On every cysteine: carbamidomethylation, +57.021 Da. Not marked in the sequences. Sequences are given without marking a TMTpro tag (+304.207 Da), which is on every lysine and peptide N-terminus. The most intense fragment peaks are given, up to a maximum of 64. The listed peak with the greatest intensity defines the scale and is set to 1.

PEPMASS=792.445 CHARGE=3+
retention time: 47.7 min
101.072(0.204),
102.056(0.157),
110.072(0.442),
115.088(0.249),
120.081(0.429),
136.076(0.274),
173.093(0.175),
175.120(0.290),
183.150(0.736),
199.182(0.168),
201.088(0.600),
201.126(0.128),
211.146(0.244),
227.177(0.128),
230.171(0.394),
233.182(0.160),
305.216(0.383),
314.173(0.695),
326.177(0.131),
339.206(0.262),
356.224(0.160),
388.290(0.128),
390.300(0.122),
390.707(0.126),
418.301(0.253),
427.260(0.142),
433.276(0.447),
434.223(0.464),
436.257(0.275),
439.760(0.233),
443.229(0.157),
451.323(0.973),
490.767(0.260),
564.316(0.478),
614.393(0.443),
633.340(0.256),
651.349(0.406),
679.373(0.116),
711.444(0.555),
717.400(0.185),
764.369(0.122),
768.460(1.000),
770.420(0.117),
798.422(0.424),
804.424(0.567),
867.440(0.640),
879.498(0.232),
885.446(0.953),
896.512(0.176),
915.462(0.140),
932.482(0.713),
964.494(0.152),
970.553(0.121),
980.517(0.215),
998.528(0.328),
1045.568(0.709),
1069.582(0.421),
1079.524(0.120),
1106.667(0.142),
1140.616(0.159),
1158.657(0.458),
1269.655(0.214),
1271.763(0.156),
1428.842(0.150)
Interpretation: QMSFSLAAEPIQGPYK
ID confidence: 0.90
Lower-ranked matches: none found
Formula: C96[13C]14H173N21[15N]4O30S; Matched intensity: 59%; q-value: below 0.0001
What each peak is:
  451.323 y(1)
  614.393 y(2)
  711.444 y(3)
  356.224 y(3)(2+)
  768.460 y(4)
  896.512 y(5)
  1106.667 y(7)
  433.276 b(1)
  564.316 b(2)
  651.349 b(3)
  798.422 b(4)
  885.446 b(5)
  998.528 b(6)
  1069.582 b(7)
  1140.616 b(8)
  1269.655 b(9)
  879.498 y(5)-17
  633.340 b(3)-18
  867.440 b(5)-18
  980.517 b(6)-18
  770.420 a(4)
  173.093 int AE-28
  183.150 int PI-28
  201.088 int AE
  201.126 int SL
  211.146 int PI
  339.206 int PIQ
  101.072 immonium Q
  102.056 immonium E
  120.081 immonium F
  136.076 immonium Y
  305.216 cleaved tag

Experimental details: Biological source: Mus musculus. Proteolysis: trypsin. These spectra were measured on Orbitrap Fusion Lumos.